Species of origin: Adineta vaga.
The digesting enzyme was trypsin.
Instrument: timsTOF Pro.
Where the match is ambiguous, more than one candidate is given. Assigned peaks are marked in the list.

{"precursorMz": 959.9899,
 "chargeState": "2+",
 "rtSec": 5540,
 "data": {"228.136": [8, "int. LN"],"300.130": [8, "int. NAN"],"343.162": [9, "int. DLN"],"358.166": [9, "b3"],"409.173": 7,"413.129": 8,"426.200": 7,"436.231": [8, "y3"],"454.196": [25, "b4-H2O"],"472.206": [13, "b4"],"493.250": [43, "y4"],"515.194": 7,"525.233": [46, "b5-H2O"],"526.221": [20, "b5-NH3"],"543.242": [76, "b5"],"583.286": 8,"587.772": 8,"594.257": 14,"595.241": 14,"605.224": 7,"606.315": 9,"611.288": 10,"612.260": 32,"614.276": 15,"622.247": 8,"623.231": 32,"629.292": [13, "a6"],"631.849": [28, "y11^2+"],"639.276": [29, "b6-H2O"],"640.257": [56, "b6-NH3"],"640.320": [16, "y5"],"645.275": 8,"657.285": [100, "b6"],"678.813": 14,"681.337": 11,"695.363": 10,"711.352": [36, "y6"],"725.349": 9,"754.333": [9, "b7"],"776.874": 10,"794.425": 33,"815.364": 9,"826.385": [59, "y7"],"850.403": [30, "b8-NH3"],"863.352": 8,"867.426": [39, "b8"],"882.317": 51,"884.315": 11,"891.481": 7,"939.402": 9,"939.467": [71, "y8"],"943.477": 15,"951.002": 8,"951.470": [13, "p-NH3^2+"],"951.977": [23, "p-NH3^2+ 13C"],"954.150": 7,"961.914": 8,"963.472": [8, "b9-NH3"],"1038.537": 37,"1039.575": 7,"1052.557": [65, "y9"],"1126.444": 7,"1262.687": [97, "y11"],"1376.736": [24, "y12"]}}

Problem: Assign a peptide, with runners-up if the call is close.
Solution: EDLNANPILLDAFGFNR
Confidence in the match: 99%

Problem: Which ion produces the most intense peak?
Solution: Peak m/z 657.285 -> b6: the first 6 residues (EDLNAN), charge 1+.